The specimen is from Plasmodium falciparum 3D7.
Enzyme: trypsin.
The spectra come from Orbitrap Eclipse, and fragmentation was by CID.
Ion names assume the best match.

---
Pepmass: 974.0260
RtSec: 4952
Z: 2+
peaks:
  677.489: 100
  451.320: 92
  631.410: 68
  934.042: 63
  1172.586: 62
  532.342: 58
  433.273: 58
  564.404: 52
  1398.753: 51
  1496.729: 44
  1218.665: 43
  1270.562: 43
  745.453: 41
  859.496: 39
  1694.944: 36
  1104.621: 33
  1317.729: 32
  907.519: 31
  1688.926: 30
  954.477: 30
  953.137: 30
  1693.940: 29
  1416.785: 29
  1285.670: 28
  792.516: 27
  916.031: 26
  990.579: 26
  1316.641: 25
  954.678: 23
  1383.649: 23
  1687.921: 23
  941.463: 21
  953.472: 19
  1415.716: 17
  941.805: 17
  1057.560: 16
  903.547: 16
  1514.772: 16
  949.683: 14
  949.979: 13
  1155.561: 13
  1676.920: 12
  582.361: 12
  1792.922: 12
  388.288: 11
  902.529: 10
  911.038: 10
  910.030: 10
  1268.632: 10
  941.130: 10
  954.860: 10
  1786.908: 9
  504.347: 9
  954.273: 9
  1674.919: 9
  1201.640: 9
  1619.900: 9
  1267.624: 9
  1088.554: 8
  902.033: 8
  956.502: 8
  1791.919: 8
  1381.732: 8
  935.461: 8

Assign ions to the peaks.
b1	433.27
y1	451.32
a2	504.35
b2	532.34
y2	564.40
b3	631.41
y3	677.49
b4	745.45
y4	792.52
b5	859.50
y5-H2O	903.55
y6-H3PO4	990.58
b7-H3PO4	1057.56
y6	1088.55
y7-H3PO4	1104.62
b8-H3PO4	1172.59
y8-H3PO4	1218.67
b8	1270.56
b9-H3PO4	1285.67
y8	1316.64
y9-H3PO4	1317.73
b9	1383.65
b10-H3PO4	1398.75
y9	1415.72
b10	1496.73
y10	1514.77

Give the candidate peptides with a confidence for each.
1) [TMTpro]-QVVNNS[Phospho]EDILK[TMTpro] [firm]

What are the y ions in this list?
y1, y2, y3, y4, y6, y8, y9 and y10.

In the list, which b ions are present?
b1, b2, b3, b4, b5, b8, b9 and b10.

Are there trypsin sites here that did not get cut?
Zero missed sites.